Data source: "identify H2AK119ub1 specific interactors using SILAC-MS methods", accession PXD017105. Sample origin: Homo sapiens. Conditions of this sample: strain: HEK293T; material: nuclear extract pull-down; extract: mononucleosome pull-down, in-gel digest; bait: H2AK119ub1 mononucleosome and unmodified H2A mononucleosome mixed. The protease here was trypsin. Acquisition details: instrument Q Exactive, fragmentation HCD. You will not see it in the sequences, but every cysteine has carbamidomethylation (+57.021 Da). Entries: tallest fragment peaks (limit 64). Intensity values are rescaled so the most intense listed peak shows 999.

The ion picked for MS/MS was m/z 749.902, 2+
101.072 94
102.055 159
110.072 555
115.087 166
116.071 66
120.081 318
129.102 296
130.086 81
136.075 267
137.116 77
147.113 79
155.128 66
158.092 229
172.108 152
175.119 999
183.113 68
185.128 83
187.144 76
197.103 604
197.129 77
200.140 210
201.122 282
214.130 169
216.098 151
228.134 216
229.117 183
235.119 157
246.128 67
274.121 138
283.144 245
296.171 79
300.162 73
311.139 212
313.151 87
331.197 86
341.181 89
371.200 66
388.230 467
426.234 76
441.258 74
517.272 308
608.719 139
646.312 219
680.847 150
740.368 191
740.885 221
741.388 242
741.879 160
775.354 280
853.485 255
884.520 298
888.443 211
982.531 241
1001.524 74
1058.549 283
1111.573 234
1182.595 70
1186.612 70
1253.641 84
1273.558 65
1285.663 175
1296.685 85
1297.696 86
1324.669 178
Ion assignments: 175.12 y(1) +R; 388.23 y(4) +AAA; 517.27 y(5) +E; 646.31 y(6) +E; 775.35 y(7) +E; 888.44 y(8) +L; 1001.52 y(9) +L; 1058.55 y(10) +G; 1186.61 y(11) +Q; 1285.66 y(12) +V; 214.13 b(2) +GR; 441.26 b(4) +VQ; 853.49 b(8); 982.53 b(9) +E; 1111.57 b(10) +E; 1182.60 b(11) +A; 1253.64 b(12) +A; 1324.67 b(13) +A; 158.09 y(1)-17; 300.16 y(3)-17; 371.20 y(4)-17; 197.10 b(2)-17; 296.17 b(3)-17; 1296.69 a(13); 740.89 p-18^2; 741.39 p-17^2; 200.14 int VQ-28; 228.13 int VQ; 101.07 immonium Q; 102.06 immonium E; 1297.70 a(13) iso1
Hits:
- GRVQGLLEEEAAAR - firm
PTMs: none; Calculated mass: 1497.7900 Da; Share of listed intensity explained: 57%; Bond coverage: 12 of 13; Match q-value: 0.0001; Protein match: Sterile alpha motif domain-containing protein 1 (SAMD1, Q6SPF0); Residues: 271-284; Protein's organism: Homo sapiens; Neutral mass: 1497.789 Da; Order not shown by the fragments: G1-R2